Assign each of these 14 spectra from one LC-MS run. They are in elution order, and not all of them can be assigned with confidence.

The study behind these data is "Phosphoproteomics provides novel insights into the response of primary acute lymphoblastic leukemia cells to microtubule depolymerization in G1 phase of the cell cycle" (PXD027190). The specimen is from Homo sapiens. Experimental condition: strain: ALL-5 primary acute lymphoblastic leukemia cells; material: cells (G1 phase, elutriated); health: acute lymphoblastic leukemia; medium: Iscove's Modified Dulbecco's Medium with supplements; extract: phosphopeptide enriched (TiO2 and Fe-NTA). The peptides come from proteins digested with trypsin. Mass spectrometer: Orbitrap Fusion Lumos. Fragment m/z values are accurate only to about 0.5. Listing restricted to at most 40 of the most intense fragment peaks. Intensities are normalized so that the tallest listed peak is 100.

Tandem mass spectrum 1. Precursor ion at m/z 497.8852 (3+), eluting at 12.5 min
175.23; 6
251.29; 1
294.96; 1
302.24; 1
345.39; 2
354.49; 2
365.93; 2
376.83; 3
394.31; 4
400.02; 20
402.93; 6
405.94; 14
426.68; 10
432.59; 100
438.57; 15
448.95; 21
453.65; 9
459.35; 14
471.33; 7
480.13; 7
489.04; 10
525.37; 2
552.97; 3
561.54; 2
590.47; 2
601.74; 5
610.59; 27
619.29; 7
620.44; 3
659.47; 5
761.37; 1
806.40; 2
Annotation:
ion	m/z
y1 +R	175.23
y5	590.47
b8++	601.74
y7-H3PO4	806.40
y9-H3PO4++	525.37
b5-H3PO4++	402.93
b8-H3PO4++	552.97
b9-H3PO4++	610.59
Top hit: (+229.16)-DRSFS(+79.97)ENGDR
Assignment confidence: 70%
Competing matches: (+229.16)-DRS(+79.97)FSENGDR, 10%
Localization is not certain.

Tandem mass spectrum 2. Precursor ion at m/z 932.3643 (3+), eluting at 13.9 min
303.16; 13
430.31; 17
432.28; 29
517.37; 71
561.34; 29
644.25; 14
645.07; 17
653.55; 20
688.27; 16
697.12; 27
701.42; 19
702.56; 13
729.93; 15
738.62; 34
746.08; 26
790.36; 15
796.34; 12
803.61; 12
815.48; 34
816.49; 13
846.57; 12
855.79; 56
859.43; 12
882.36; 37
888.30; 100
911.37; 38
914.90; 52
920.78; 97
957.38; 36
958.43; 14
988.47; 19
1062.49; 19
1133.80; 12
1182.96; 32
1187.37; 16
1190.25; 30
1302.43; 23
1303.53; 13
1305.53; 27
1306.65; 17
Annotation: no assignments
Top hit: no confident match

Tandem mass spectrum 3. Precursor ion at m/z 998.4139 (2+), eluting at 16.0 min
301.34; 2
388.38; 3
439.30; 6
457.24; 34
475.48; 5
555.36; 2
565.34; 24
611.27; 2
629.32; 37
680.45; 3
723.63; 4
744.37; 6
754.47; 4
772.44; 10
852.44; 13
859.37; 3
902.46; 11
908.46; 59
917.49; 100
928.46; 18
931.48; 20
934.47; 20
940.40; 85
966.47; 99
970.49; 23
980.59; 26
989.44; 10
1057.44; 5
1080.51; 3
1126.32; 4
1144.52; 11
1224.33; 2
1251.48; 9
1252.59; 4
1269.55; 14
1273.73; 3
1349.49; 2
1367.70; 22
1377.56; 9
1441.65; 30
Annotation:
ion	m/z
y5	629.32
y6 +D	744.37
y8 +PE	970.49
y9 +S	1057.44
y10 +S	1144.52
y11 +E	1273.73
y13 +PA	1441.65
b1 +(+229.16)-A	301.34
b2 +S	388.38
b3 +S(+79.97)	555.36
b6 +PAE	852.44
b10	1252.59
b11 +D	1367.70
y5-H2O	611.27
b3-H3PO4	457.24
b6-H3PO4	754.47
b8-H3PO4	928.46
b11-H3PO4	1269.55
b11-H2O	1349.49
parent-H2O++	989.44
Top hit: (+229.16)-ASS(+79.97)PAESSPEDSGYM(+15.99)R
Assignment confidence: 95%
Molecular formula: C75[13C]4H124N20[15N]O35PS | Theoretical neutral mass: 1994.8132 Da | Backbone bonds with an ion: 9 of 15

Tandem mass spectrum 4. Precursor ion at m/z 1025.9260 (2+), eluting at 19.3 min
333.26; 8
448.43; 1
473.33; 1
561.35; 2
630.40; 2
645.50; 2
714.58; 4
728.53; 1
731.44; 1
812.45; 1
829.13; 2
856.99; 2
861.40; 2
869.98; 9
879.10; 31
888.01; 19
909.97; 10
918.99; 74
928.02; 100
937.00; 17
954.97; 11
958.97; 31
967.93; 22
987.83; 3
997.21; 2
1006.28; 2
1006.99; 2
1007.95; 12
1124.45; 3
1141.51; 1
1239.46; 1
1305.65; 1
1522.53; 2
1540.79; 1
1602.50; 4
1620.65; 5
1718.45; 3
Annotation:
ion	m/z
y6	928.02
Top hit: (+229.16)-C(+57.02)RS(+79.97)NS(+79.97)EEGNHDK(+229.16)
Assignment confidence: 30%

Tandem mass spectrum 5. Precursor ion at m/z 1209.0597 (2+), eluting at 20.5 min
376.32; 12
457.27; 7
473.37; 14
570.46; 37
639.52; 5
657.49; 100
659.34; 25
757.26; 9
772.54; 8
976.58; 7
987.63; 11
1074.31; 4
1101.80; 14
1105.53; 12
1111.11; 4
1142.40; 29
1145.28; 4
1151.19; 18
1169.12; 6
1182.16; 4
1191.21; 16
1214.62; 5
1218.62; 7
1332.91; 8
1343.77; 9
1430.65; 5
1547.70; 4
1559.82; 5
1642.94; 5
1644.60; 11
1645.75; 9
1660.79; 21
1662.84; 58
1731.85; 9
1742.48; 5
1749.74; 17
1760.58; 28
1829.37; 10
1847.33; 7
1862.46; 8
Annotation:
ion	m/z
y1 +K(+229.16)	376.32
y2 +P	473.37
y3 +P	570.46
y4 +S	657.49
y5 +D	772.54
y7 +SQ	987.63
y8 +N	1101.80
y9 +L	1214.62
y10 +E	1343.77
y12 +SE	1559.82
y13 +T	1660.79
b5	757.26
b11	1430.65
b13 +SQ	1645.75
b14 +D	1760.58
y4-H2O	639.52
y13-H2O	1642.94
b3-H3PO4	457.27
b5-H3PO4	659.34
b8-H3PO4	976.58
b9-H3PO4	1105.53
b10-H3PO4	1218.62
b13-H3PO4	1547.70
b14-H3PO4	1662.84
b15-H3PO4	1749.74
Top hit: (+229.16)-SAS(+79.97)SDTSEELNSQDSPPK(+229.16)
Assignment confidence: 50%
Competing matches: (+229.16)-S(+79.97)ASSDTSEELNSQDSPPK(+229.16), 40%; (+229.16)-SASS(+79.97)DTSEELNSQDSPPK(+229.16), 10%
Localization is not certain.

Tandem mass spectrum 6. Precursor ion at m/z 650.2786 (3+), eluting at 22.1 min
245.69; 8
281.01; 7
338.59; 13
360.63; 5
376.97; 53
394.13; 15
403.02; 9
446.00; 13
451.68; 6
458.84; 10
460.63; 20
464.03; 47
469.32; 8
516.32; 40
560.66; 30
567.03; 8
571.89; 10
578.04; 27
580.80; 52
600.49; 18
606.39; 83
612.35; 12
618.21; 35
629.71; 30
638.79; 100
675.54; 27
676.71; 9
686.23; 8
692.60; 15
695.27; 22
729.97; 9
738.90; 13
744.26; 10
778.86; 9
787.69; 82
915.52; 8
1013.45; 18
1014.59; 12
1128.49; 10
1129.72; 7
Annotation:
ion	m/z
b2++ +(+229.16)-ME	245.69
b3++ +A	281.01
b7	1013.45
b8 +D	1128.49
b11++ +MFS(+79.97)	787.69
b7-H3PO4	915.52
b7 isotope	1014.59
Top hit: (+229.16)-MEADAS(+79.97)VDMFS(+79.97)K(+229.16)
Assignment confidence: 60%

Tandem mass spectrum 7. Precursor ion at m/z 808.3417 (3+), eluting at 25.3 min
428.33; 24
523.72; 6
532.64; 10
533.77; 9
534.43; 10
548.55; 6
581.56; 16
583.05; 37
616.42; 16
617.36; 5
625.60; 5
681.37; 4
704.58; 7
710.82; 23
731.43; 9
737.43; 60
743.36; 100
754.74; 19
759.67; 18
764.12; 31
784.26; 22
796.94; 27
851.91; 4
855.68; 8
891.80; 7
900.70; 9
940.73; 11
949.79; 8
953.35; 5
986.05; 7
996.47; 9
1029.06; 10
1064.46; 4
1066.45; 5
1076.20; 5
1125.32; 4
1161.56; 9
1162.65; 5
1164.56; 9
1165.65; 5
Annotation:
ion	m/z
y7	996.47
y8++ +V	548.55
y14++	949.79
b7	1161.56
b7++	581.56
b15++	1125.32
y9-H3PO4	1164.56
y9-H3PO4++	583.05
y14-H2O++	940.73
b2-H3PO4	428.33
b15-H3PO4++	1076.20
y14-H3PO4++ or b5	900.70
b7 isotope	1162.65
y9-H3PO4 isotope	1165.65
Top hit: (+229.16)-S(+79.97)EQVFTC(+57.02)S(+79.97)VC(+57.02)QETFRR
Assignment confidence: 55%
Competing matches: (+229.16)-S(+79.97)EQVFT(+79.97)C(+57.02)SVC(+57.02)QETFRR, 5%; (+229.16)-S(+79.97)EQVFTC(+57.02)SVC(+57.02)QET(+79.97)FRR, 5%
Localization is not certain.

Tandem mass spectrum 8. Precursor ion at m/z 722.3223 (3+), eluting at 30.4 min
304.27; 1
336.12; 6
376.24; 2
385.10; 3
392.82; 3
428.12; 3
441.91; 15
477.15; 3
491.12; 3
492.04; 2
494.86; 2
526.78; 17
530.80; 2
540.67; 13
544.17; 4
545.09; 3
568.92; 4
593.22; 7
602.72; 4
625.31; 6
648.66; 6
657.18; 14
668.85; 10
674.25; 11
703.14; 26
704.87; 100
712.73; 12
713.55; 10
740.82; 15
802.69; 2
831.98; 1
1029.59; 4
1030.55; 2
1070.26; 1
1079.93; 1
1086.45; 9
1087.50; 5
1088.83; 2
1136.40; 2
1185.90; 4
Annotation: no assignments
Top hit: no reliable match

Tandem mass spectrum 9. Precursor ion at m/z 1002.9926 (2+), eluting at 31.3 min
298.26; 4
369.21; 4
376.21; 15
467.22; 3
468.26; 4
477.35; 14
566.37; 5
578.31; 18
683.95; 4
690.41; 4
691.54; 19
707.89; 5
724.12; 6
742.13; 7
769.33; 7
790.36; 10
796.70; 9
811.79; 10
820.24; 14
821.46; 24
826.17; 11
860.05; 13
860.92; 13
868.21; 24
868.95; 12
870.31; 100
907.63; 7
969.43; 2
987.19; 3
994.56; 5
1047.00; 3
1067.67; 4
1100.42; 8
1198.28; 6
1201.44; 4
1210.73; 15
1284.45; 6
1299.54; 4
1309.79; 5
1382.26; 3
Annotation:
ion	m/z
y1 +K(+229.16)	376.21
y3 +WE	691.54
y4 +E	820.24
b5	826.17
Top hit: (+229.16)-C(+57.02)GHEITEEEWEK(+229.16)
Assignment confidence: 50%

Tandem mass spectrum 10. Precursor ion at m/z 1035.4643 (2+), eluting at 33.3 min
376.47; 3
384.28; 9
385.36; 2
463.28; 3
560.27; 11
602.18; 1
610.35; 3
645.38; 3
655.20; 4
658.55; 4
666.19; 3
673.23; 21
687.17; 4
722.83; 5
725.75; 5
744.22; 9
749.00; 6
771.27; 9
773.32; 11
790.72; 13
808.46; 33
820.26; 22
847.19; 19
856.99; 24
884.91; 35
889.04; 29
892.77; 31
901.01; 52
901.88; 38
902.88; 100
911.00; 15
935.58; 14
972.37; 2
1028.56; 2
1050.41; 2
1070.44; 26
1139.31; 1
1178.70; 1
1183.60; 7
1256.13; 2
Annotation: no assignments
Top hit: unassigned

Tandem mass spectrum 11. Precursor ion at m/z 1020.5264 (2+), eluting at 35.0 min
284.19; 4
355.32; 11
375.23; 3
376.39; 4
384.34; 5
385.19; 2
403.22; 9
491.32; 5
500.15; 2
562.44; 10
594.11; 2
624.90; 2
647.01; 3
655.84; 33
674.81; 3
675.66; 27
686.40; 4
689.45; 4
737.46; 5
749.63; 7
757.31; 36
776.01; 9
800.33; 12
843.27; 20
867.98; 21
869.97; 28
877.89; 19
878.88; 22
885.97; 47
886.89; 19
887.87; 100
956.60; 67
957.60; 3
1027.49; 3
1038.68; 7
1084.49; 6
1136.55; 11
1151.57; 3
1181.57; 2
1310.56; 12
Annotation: no assignments
Top hit: unknown

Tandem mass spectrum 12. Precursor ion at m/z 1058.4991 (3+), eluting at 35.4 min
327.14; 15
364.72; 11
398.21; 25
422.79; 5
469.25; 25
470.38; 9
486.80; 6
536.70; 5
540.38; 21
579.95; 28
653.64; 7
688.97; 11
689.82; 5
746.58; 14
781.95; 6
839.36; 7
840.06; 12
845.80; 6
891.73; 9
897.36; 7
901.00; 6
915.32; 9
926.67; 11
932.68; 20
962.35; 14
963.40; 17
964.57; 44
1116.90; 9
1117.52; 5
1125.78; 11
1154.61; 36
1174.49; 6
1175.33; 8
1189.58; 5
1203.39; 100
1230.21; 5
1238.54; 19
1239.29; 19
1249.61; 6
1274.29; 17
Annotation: no assignments
Top hit: unknown

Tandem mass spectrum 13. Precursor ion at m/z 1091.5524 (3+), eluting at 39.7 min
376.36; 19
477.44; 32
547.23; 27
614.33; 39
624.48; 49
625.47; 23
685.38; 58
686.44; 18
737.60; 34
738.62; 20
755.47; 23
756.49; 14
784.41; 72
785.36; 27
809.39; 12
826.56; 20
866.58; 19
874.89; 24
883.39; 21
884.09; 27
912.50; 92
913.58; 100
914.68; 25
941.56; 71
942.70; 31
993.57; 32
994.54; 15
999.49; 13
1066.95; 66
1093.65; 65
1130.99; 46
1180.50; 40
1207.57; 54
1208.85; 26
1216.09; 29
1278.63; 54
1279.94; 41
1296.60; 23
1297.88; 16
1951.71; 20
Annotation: no assignments
Top hit: unidentified

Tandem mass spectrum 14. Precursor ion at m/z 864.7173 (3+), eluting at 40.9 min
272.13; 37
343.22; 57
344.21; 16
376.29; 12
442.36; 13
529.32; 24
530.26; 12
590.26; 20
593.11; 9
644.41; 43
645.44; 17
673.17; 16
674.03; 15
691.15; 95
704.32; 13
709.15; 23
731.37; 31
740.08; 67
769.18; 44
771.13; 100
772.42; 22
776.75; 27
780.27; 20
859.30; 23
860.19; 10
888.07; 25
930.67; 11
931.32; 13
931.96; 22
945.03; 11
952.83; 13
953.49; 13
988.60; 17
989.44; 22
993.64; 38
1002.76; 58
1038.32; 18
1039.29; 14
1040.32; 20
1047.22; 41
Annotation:
ion	m/z
y2 +PR	272.13
y12++	709.15
y18++	1002.76
b6	772.42
y20-H3PO4++	1040.32
y5++ or b5++	343.22
Top hit: (+229.16)-EGTAPSTTNSVAGHSNS(+79.97)S(+79.97)VFPR
Assignment confidence: 20%
Competing matches: (+229.16)-EGTAPSTTNS(+79.97)VAGHS(+79.97)NSSVFPR, 10%; (+229.16)-EGTAPSTTNSVAGHS(+79.97)NS(+79.97)SVFPR, 10%; (+229.16)-EGTAPSTTNSVAGHS(+79.97)NSS(+79.97)VFPR, 5%
Localization is not certain.